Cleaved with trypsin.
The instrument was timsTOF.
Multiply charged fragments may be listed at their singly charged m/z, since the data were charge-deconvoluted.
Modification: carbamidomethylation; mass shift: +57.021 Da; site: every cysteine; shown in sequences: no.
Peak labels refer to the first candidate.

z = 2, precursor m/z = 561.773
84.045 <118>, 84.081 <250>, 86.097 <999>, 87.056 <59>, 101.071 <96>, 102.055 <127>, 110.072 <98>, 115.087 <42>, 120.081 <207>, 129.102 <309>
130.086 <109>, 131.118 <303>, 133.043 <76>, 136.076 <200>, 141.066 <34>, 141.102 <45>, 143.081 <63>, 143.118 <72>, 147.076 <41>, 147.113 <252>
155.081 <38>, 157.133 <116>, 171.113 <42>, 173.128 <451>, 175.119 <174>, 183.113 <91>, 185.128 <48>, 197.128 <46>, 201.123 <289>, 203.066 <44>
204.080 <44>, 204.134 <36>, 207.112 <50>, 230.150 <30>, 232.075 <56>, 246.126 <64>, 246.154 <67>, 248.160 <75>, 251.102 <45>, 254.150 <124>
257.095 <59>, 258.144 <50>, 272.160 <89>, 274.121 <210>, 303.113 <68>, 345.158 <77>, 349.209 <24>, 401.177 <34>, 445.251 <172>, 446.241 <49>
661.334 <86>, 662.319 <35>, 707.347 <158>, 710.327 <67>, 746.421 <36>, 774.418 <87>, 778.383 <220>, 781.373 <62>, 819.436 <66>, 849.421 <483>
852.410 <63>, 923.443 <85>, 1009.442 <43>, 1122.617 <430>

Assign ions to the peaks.
84.045: imm(Q-NH3)
86.097: imm(L/I)
101.071: imm(Q)
120.081: imm(F)
133.043: imm(C(cam))
175.119: y1
246.126: a2
246.154: y2
274.121: b2
303.113: internal CAA
345.158: b3
445.251: y4
707.347: y6
778.383: y7
849.421: y8
1009.442: y9

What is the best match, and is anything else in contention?
LCAAFDAQAR (0.99)

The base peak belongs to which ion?
m/z 86.097 corresponds to imm(L/I), i.e. the immonium ion of leucine or isoleucine.

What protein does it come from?
ATP-binding cassette sub-family C member 8 (Abcc8, B2RUS7), residues 266 to 275; the same sequence is also encoded elsewhere (other genes: 1).

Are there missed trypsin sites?
No site was missed.

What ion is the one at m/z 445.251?
m/z 445.251 is due to y4, that is, the last 4 residues (AQAR), charge 1+.